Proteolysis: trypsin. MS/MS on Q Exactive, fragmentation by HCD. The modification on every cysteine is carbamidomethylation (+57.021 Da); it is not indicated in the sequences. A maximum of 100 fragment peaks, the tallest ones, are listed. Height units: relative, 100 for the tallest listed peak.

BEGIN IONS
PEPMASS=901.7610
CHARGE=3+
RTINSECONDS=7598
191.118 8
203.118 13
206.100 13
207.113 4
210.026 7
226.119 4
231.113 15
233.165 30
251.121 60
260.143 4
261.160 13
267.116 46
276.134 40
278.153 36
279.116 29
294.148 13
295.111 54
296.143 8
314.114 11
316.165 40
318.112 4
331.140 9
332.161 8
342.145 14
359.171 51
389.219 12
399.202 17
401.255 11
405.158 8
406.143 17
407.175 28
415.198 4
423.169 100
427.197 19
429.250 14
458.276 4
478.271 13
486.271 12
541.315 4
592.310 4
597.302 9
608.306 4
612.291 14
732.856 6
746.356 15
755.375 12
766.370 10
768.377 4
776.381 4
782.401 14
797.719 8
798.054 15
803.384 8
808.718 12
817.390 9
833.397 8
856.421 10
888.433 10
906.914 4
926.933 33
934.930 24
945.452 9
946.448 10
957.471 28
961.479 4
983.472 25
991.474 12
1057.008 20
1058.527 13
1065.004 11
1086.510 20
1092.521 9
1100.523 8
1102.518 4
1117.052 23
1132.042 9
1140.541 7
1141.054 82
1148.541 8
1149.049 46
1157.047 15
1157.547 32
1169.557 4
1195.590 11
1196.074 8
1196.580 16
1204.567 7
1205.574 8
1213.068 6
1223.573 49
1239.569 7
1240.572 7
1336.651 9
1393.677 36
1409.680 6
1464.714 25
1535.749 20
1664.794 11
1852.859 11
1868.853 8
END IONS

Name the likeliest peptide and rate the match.
M[Oxidation]FQPAFLGMEAAGIHETTYNSIMK
Match confidence: 98%

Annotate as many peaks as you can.
226.119 → int QP
231.113 → b2-CH4SO
233.165 → int FL-CO
260.143 → y2-H2O
261.160 → int FL
267.116 → a2
276.134 → int FQ
278.153 → y2
295.111 → b2
316.165 → int PAF
318.112 → int GME
332.161 → int SIM
359.171 → b3-CH4SO
389.219 → int AFLG
405.158 → b3-H2O
406.143 → b3-NH3
423.169 → b3
429.250 → int PAFL
478.271 → y4
486.271 → int PAFLG
592.310 → y5
612.291 → y10(2+)
732.856 → y13(2+)
755.375 → y6
768.377 → y14(2+)
833.397 → b7-H2O
856.421 → y7
926.933 → y17(2+)
957.471 → y8
983.472 → y18(2+)
1057.008 → y19(2+)
1086.510 → y9
1092.521 → y20(2+)
1132.042 → y21-H2O(2+)
1141.054 → y21(2+)
1196.074 → y22-H2O(2+)
1196.580 → y22-NH3(2+)
1223.573 → y10
1336.651 → y11
1393.677 → y12
1464.714 → y13
1535.749 → y14
1664.794 → y15
1852.859 → y17